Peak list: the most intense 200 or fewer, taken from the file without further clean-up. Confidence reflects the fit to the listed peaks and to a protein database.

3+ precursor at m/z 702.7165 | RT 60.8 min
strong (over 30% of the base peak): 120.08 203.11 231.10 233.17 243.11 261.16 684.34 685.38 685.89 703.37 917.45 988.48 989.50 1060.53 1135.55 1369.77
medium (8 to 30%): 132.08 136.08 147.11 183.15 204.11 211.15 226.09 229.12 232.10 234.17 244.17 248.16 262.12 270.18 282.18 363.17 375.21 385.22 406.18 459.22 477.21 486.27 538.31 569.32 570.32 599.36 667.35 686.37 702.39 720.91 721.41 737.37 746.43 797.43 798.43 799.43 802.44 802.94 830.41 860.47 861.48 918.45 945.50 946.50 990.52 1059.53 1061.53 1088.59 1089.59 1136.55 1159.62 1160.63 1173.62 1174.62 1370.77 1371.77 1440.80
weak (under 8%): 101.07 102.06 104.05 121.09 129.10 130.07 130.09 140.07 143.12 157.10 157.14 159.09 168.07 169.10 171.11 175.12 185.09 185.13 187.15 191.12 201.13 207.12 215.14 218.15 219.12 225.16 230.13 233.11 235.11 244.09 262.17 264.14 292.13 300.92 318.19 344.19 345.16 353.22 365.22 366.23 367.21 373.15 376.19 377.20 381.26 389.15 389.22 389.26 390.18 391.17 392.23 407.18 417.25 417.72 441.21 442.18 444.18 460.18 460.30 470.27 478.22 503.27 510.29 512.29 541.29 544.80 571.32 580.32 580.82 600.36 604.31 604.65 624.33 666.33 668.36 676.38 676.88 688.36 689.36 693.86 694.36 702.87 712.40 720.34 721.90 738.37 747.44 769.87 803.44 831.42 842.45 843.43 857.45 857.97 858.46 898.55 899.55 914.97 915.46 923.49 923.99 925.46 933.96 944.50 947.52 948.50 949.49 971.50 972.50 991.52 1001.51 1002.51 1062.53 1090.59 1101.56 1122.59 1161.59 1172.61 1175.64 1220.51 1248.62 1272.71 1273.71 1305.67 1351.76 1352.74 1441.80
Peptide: LFNQYAPLAVENFLTHTK
Confidence in the match: high
Close rivals: none
Chemical formula: C99H148N24O27
Bond coverage: 15 of 17
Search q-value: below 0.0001
Precursor neutral mass: 2105.128 Da
Order not shown by the fragments: L1-F2, V10-E11
Labelled peaks:
ion	m/z
imm Q	101.07
imm E	102.06
imm F	120.08
imm F isotope	121.09
y(1)-H2O	129.10
y(1)-NH3	130.09
imm Y	136.08
internal AV-CO	143.12
y(1)	147.11
internal LA-CO	157.14
internal AP	169.10
internal AV	171.11
internal PL-CO	183.15
internal LA	185.13
internal LT-CO	187.15
internal VE-CO	201.13
internal YA-CO	207.12
internal PL	211.15
internal LT	215.14
internal EN-H2O	226.09
internal VE	229.12
a(2)	233.17
a(2) isotope	234.17
internal YA	235.11
internal NQ	243.11
internal EN	244.09
y(2)	248.16
b(2)	261.16
internal FN	262.12
b(2) isotope	262.17
internal QY-CO	264.14
internal APL	282.18
internal QY	292.13
internal APLA	353.22
internal QYA	363.17
y(3)-H2O	367.21
internal ENF-H2O	373.15
b(3)	375.21
internal PLAV	381.26
y(3)	385.22
internal FNQ	390.18
internal ENF	391.17
internal NQY	406.18
internal NQY isotope	407.18
internal NQYA	477.21
internal NQYA isotope	478.22
y(4)	486.27
b(4)	503.27
y(9)++	544.80
y(10)-H2O++	571.32
y(10)++	580.32
y(10)++ isotope	580.82
y(5)	599.36
b(5)	666.33
y(12)-H2O++	676.38
y(12)-NH3++	676.88
y(13)-NH3++	712.40
b(6)-NH3	720.34
y(13)++	720.91
y(13)++ isotope	721.41
y(13)++ 2nd isotope	721.90
b(6)	737.37
b(6) isotope	738.37
y(6)	746.43
y(6) isotope	747.44
y(14)++	802.44
y(14)++ isotope	802.94
y(14)++ 2nd isotope	803.44
y(15)-H2O++	857.45
y(7)	860.47
y(7) isotope	861.48
y(16)-NH3++	914.97
y(16)-NH3++ isotope	915.46
y(16)++	923.49
y(8)-H2O	971.50
y(8)-H2O isotope	972.50
b(9)-NH3	1001.51
b(9)-NH3 isotope	1002.51
y(9)	1088.59
y(9) isotope	1089.59
y(9) 2nd isotope	1090.59
y(10)	1159.62
y(10) isotope	1160.63
y(11)	1272.71
y(11) isotope	1273.71
y(12)-H2O	1351.76
y(12)-NH3	1352.74
y(12)	1369.77
y(12) isotope	1370.77
y(12) 2nd isotope	1371.77
y(13)	1440.80
y(13) isotope	1441.80

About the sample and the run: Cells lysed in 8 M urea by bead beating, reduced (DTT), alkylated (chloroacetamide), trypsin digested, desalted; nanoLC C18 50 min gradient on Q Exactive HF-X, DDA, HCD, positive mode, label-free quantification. Sample conditions: material: bacterial cells; medium: meat simulation medium; time: exponential growth phase. The proteins underwent trypsin digestion. Recorded with HCD fragmentation (instrument: Q Exactive HF-X).